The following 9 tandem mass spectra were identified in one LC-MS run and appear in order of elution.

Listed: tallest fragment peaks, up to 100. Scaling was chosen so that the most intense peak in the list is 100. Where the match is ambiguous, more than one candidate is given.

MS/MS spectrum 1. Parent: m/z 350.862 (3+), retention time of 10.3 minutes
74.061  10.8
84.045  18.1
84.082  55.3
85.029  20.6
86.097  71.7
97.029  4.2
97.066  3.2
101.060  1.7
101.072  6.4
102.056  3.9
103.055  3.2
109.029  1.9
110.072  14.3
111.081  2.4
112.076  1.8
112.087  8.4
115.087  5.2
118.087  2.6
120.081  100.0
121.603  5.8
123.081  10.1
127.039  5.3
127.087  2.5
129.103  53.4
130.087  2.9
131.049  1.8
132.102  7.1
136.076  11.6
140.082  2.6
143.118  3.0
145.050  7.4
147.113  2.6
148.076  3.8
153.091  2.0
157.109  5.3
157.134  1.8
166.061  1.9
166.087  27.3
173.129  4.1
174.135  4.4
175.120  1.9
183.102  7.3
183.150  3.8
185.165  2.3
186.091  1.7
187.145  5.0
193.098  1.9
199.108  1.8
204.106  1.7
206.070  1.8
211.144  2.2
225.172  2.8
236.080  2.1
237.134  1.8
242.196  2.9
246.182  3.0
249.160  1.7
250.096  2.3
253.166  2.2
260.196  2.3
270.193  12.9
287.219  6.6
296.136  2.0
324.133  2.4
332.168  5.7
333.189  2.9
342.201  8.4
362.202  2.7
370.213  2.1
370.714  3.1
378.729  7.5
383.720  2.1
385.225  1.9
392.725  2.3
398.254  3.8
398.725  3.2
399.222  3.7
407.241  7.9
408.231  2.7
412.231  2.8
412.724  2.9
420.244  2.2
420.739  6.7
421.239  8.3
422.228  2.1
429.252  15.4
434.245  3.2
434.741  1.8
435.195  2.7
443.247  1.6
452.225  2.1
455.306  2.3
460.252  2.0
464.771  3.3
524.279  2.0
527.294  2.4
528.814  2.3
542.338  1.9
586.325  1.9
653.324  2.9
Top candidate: RLQERTTF (0.99)
Annotation:
- y1, 166.09
- y4, 524.28
- y5, 653.32
- b2, 270.19
- b3, 398.25
- b4, 527.29
- b5^2, 342.20
- b6^2, 392.73
- b7^2, 443.25
- y1-H2O, 148.08
- b2-NH3, 253.17
- b2-NH3^2, 127.09
- b6-H2O^2, 383.72
- b7-H2O^2, 434.25
- b7-NH3^2, 434.74
- a2, 242.20
- T immonium, 74.06
- E-H2O immonium, 84.05
- L/I immonium, 86.10
- Q immonium, 101.07
- E immonium, 102.06
- R-NH3 immonium, 112.09
- F immonium, 120.08

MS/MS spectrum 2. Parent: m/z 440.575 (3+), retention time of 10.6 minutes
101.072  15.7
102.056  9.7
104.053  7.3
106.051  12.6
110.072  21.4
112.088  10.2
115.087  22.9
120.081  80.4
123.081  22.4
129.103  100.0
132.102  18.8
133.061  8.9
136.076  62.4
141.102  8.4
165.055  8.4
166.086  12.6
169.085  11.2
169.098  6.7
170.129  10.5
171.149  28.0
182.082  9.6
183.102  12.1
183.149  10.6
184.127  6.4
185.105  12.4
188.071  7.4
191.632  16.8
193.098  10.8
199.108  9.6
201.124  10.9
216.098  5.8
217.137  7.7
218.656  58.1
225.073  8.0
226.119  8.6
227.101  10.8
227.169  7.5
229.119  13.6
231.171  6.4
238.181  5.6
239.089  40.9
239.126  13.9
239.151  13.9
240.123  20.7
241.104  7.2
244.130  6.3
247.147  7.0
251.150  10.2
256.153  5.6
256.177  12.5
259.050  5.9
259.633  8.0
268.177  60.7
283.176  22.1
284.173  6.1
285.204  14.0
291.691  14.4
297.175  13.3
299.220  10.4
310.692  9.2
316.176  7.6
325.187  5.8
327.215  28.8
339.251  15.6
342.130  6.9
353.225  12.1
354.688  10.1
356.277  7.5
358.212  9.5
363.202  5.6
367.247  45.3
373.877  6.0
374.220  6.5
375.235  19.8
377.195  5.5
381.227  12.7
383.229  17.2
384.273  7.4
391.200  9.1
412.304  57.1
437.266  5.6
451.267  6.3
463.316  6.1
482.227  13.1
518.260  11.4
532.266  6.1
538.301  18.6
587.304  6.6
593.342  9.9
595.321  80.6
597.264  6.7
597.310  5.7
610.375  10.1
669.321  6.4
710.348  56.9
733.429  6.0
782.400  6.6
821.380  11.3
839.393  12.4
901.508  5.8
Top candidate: KRVPEDGYRSL (0.99)
Annotation:
- y1, 132.10
- y3, 375.24
- y4, 538.30
- y5, 595.32
- y6, 710.35
- y7, 839.39
- y9^2, 518.26
- b2, 285.20
- b3, 384.27
- b5, 610.38
- b6^2, 363.20
- y2-H2O, 201.12
- y3-NH3, 358.21
- y7-H2O, 821.38
- y10-H2O^2, 587.30
- b2-NH3, 268.18
- b3-NH3, 367.25
- b3-NH3^2, 184.13
- b4-H2O, 463.32
- b5-NH3, 593.34
- b5-NH3^2, 297.18
- b6-NH3^2, 354.69
- a3, 356.28
- internal PED, 342.13
- internal GYR, 377.20
- E immonium, 102.06
- R-NH3 immonium, 112.09
- Y immonium, 136.08

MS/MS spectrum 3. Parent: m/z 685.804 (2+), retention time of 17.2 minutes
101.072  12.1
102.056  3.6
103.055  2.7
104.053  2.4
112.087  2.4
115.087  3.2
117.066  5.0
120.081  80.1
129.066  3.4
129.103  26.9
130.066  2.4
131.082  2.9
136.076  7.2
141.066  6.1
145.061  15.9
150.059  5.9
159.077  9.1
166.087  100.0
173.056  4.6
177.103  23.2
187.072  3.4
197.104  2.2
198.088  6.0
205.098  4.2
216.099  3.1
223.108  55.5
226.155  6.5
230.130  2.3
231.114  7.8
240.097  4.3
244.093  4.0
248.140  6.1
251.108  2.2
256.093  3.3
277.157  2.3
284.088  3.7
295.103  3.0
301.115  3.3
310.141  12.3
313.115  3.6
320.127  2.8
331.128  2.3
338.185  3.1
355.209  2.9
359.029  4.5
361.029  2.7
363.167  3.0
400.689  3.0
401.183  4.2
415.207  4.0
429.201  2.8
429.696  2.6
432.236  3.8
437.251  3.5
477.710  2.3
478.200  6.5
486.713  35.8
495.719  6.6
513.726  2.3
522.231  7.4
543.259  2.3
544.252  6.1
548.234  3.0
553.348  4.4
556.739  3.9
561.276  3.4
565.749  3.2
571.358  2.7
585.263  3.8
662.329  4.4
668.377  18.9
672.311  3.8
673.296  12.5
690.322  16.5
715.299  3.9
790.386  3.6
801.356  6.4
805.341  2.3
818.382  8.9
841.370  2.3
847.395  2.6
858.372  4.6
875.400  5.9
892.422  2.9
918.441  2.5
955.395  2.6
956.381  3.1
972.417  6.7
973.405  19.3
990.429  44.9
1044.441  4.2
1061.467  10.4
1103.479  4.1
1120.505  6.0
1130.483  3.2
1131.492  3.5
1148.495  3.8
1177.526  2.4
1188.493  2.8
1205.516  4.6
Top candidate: QFREEQGDASGF (0.99)
Annotation:
- y1, 166.09
- y2, 223.11
- y3, 310.14
- y10^2, 548.23
- b3, 432.24
- b4, 561.28
- b5, 690.32
- b6, 818.38
- b7, 875.40
- b8, 990.43
- b8^2, 495.72
- b9, 1061.47
- b10, 1148.50
- b11, 1205.52
- y2-H2O, 205.10
- y4-H2O, 363.17
- b3-NH3, 415.21
- b4-NH3, 544.25
- b5-H2O, 672.31
- b5-NH3, 673.30
- b6-NH3, 801.36
- b6-H2O^2, 400.69
- b6-NH3^2, 401.18
- b7-NH3, 858.37
- b7-H2O^2, 429.20
- b7-NH3^2, 429.70
- b8-H2O, 972.42
- b8-NH3, 973.41
- b8-H2O^2, 486.71
- b9-NH3, 1044.44
- b9-H2O^2, 522.23
- b10-H2O, 1130.48
- b10-H2O^2, 565.75
- b11-NH3, 1188.49
- a1, 101.07
- a2, 248.14
- a5, 662.33
- a6, 790.39
- a10, 1120.51
- a11, 1177.53
- internal SG-CO, 117.07
- internal AS-CO, 131.08
- internal AS-H2O, 141.07
- internal SG, 145.06
- internal AS, 159.08
- internal GD, 173.06
- internal DA, 187.07
- internal ASG-H2O, 198.09
- internal ASG, 216.10
- internal GDA, 244.09
- internal QGD, 301.12
- internal GDAS, 331.13
- E immonium, 102.06
- R-NH3 immonium, 112.09
- F immonium, 120.08
- b10-H2O 13C, 1131.49

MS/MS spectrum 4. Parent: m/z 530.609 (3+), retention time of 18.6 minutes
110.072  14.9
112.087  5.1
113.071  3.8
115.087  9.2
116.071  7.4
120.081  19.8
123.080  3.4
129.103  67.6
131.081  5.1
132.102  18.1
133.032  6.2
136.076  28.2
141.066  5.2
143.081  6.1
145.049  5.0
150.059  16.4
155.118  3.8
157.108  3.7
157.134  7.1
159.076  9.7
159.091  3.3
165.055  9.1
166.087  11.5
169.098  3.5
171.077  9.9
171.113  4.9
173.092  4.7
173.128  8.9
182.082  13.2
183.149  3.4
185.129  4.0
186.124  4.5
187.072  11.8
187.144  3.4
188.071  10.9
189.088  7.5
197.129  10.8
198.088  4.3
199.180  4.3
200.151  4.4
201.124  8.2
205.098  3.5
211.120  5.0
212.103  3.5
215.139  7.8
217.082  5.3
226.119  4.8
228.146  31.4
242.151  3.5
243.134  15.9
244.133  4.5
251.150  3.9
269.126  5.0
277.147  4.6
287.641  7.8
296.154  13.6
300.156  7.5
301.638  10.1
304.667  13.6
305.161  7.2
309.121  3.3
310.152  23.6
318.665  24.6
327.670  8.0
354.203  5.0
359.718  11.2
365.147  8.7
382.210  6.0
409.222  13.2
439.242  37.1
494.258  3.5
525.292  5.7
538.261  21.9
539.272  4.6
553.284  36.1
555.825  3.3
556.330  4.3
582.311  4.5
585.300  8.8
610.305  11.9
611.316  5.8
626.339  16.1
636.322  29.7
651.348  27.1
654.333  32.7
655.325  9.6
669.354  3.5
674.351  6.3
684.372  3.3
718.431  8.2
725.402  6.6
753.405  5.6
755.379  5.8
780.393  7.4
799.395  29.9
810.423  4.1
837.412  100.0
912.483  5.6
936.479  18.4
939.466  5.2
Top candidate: RAPNNTVGELERAY (0.99)
Annotation:
- y1, 182.08
- y3, 409.22
- y4, 538.26
- y5, 651.35
- y6, 780.39
- y7, 837.41
- y8, 936.48
- b2, 228.15
- b4, 439.24
- b5, 553.28
- b5^2, 277.15
- b6, 654.33
- b6^2, 327.67
- b7, 753.41
- b8, 810.42
- b9, 939.47
- b12^2, 669.35
- b2-NH3, 211.12
- b6-H2O, 636.32
- b6-H2O^2, 318.67
- a2, 200.15
- a5, 525.29
- a6, 626.34
- a7, 725.40
- internal GE-CO, 159.08
- internal AP, 169.10
- internal TV-CO, 173.13
- internal GE, 187.07
- internal TV, 201.12
- internal PN, 212.10
- internal EL-CO, 215.14
- internal EL, 243.13
- internal GEL, 300.16
- R-NH3 immonium, 112.09
- Y immonium, 136.08

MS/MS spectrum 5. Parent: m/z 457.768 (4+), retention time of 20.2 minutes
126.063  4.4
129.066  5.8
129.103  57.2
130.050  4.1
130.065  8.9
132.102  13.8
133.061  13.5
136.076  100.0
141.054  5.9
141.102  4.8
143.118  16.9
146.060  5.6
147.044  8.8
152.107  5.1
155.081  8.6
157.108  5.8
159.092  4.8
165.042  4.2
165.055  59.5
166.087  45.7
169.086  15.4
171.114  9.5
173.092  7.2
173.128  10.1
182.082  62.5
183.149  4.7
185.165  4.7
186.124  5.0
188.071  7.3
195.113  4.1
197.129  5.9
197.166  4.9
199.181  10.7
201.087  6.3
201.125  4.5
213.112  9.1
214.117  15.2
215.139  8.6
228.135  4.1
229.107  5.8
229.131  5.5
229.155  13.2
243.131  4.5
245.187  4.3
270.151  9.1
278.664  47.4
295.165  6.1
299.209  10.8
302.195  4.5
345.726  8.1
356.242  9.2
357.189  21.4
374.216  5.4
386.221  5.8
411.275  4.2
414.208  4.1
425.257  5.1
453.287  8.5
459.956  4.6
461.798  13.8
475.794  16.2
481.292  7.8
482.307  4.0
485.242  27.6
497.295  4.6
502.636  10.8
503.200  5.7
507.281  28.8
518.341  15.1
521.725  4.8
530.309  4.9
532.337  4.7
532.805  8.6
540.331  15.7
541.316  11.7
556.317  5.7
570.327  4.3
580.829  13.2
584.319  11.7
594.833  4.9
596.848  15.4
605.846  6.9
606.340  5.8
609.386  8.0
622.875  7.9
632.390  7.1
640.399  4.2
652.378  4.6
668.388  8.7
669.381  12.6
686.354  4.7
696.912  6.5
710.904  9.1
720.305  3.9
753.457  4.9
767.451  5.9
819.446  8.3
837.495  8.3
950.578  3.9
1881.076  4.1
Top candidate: AERQVPGRAVKVELLY (0.99)
Annotation:
- y1, 182.08
- y2, 295.17
- y11^2, 622.88
- b2, 201.09
- b3, 357.19
- b4, 485.24
- b4^2, 243.13
- b5, 584.32
- b10^2, 532.81
- b11^2, 596.85
- b13^2, 710.90
- b14^2, 767.45
- y6-NH3^2, 374.22
- a2, 173.09
- internal AVK, 299.21
- internal ERQ, 414.21
- internal RQVP, 481.29
- internal PGRAVK, 609.39
- Y immonium, 136.08

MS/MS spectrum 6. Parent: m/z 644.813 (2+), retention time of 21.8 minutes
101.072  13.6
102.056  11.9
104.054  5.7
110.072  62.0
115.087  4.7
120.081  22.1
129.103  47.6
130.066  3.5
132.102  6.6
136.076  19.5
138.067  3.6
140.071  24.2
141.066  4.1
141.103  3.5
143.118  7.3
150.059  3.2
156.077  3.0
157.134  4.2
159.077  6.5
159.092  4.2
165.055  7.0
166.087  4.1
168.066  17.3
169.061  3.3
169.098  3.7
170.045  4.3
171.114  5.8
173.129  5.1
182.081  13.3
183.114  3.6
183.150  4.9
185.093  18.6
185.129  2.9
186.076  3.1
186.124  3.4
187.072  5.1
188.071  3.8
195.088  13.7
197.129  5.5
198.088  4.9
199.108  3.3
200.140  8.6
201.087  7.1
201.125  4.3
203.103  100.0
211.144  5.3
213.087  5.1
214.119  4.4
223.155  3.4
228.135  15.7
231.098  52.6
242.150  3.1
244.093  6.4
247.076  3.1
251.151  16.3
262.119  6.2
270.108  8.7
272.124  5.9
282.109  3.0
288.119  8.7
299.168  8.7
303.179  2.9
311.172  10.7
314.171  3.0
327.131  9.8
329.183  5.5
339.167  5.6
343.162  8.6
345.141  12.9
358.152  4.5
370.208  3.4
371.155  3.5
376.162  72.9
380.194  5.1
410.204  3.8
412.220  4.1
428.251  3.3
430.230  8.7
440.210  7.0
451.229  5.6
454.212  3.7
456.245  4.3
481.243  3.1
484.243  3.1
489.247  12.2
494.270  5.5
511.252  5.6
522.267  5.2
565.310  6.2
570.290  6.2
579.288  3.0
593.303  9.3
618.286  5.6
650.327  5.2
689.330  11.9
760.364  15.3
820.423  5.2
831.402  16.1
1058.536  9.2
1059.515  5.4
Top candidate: TEGGLAAAEIHGY (0.99)
Annotation:
- y1, 182.08
- y3, 376.16
- y4, 489.25
- y5, 618.29
- y6, 689.33
- y7, 760.36
- y8, 831.40
- y11, 1058.54
- b2, 231.10
- b3, 288.12
- b4, 345.14
- y3-H2O, 358.15
- b2-H2O, 213.09
- b3-H2O, 270.11
- b4-H2O, 327.13
- b6-H2O, 511.25
- a2, 203.10
- internal GL-CO, 143.12
- internal LA-CO, 157.13
- internal EG-CO, 159.08
- internal EG-H2O, 169.06
- internal GL, 171.11
- internal LA, 185.13
- internal EG, 187.07
- internal HG, 195.09
- internal AE, 201.09
- internal AAA, 214.12
- internal IH-CO, 223.16
- internal GGL, 228.14
- internal GLA, 242.15
- internal EGG, 244.09
- internal IH, 251.15
- internal AAE, 272.12
- internal AEI, 314.17
- internal AAAE, 343.16
- internal EIH, 380.19
- internal AEIH, 451.23
- E immonium, 102.06
- H immonium, 110.07
- Y immonium, 136.08

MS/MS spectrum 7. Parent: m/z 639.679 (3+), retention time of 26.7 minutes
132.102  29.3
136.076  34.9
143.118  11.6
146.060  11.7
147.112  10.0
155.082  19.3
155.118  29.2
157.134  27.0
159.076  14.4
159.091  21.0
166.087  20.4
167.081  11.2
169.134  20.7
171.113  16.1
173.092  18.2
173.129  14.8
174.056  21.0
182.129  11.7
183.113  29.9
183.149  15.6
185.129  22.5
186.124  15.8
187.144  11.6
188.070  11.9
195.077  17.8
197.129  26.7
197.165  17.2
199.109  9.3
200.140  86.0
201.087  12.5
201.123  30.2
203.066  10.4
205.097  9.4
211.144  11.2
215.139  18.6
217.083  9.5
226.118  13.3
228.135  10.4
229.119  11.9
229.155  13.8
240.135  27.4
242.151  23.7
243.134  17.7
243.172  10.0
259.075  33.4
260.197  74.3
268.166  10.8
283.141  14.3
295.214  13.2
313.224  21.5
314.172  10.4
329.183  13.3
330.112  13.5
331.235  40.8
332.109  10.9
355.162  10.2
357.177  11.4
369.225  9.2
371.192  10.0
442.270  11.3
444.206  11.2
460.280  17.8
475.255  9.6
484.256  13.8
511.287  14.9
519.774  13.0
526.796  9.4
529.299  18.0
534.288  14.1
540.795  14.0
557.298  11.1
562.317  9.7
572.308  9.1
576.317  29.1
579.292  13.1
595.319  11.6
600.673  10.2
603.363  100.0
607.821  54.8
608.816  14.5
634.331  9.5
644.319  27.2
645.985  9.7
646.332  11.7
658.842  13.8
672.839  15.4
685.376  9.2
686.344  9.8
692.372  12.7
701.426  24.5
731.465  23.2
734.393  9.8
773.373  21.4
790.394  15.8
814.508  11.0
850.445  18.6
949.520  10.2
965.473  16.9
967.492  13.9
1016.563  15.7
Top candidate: KALTDDEKSDLGAIEAKL (0.99)
Annotation:
- y1, 132.10
- y2, 260.20
- y3, 331.24
- y4, 460.28
- y7, 701.43
- y8, 814.51
- y10, 1016.56
- b2, 200.14
- b3, 313.22
- b5, 529.30
- b6, 644.32
- b7, 773.37
- b11^2, 608.82
- b13^2, 672.84
- y2-NH3, 243.17
- y4-H2O, 442.27
- y16-H2O^2, 850.45
- b2-H2O, 182.13
- b2-NH3, 183.11
- b3-H2O, 295.21
- b5-H2O, 511.29
- internal LGA, 242.15
- internal AIE, 314.17
- internal EAK, 329.18
- internal TDD, 332.11
- internal DLGA, 357.18
- internal GAIE, 371.19

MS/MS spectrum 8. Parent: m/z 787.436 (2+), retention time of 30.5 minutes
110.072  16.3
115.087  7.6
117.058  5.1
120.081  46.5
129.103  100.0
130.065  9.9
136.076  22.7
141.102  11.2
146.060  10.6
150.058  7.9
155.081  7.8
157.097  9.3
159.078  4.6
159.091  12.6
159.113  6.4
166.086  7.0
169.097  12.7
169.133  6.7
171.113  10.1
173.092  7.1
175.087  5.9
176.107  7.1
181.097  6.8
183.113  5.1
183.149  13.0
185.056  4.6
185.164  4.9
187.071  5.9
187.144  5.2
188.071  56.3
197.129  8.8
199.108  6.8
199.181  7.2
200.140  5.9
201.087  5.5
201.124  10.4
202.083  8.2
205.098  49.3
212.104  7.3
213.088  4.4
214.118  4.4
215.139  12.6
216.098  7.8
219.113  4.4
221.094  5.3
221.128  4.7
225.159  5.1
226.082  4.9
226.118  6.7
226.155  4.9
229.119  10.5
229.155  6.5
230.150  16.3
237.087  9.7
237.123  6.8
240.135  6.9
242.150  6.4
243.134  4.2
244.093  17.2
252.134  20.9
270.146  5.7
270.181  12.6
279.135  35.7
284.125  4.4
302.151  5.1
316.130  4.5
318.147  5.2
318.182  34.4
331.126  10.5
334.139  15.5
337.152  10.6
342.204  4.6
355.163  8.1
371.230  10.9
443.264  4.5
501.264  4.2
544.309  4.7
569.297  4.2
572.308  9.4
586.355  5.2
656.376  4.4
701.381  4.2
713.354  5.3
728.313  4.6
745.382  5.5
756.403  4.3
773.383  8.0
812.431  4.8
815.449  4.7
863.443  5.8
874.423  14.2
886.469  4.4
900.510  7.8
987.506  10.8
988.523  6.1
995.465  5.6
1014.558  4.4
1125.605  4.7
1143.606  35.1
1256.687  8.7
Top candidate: GVITKSGGLSNEIIW (0.99)
Annotation:
- y1, 205.10
- y2, 318.18
- y9, 988.52
- b2, 157.10
- b3, 270.18
- b4, 371.23
- b6, 586.36
- b10, 900.51
- b11, 1014.56
- b12, 1143.61
- b12^2, 572.31
- b13, 1256.69
- b12-H2O, 1125.61
- a2, 129.10
- internal SGG, 202.08
- internal SNE, 331.13
- W immonium, 159.09

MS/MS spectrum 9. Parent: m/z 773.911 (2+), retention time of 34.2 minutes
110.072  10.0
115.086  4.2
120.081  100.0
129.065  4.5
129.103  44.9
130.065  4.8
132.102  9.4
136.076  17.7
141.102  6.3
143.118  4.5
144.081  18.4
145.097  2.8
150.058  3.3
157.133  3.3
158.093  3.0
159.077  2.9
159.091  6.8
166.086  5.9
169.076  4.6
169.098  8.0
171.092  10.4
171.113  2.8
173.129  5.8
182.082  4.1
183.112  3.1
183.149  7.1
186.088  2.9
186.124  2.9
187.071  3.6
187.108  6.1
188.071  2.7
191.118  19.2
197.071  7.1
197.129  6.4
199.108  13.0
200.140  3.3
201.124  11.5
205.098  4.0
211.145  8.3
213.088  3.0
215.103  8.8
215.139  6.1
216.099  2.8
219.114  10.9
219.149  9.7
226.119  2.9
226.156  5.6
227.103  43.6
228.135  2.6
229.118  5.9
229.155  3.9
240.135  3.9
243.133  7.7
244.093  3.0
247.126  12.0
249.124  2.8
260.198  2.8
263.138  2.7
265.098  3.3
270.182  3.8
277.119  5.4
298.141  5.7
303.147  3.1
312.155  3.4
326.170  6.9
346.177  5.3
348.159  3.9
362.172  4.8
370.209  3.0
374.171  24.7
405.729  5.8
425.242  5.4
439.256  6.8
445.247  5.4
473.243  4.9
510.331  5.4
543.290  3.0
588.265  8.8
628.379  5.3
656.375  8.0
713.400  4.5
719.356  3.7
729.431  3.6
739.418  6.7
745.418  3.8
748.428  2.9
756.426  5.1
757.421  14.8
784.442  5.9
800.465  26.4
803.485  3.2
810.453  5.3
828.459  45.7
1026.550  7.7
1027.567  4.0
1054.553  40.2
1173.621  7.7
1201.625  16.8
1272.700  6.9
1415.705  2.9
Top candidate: RESLGLTAPEFVDL (0.99)
Annotation:
- y1, 132.10
- y2, 247.13
- y6, 719.36
- b5, 543.29
- b6, 656.38
- b7, 757.42
- b8, 828.46
- b10, 1054.55
- b11, 1201.63
- b13, 1415.71
- y2-H2O, 229.12
- b7-H2O, 739.42
- b7-H2O^2, 370.21
- b8-H2O, 810.45
- b8-H2O^2, 405.73
- a6, 628.38
- a7, 729.43
- a8, 800.47
- a11, 1173.62
- internal APE, 298.14
- internal FVD, 362.17
- internal PEF, 374.17
- internal PEFV, 473.24
- internal PEFVD, 588.27
- F immonium, 120.08

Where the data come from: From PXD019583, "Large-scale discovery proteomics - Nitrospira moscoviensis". The sample was taken from Nitrospira moscoviensis. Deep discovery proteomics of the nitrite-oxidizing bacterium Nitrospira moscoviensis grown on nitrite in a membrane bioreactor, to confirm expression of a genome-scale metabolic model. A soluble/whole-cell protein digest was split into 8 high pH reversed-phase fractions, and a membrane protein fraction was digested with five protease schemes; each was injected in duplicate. Conditions of this sample: strain: M-1; genome: NZ_CP011801.1; material: cells; medium: NOB mineral salts medium with nitrite; setting: membrane bioreactor, steady state; extract: membrane protein fraction (DDM solubilised). Peptides were produced with chymotrypsin as the protease. What were the spectra measured on? Q Exactive.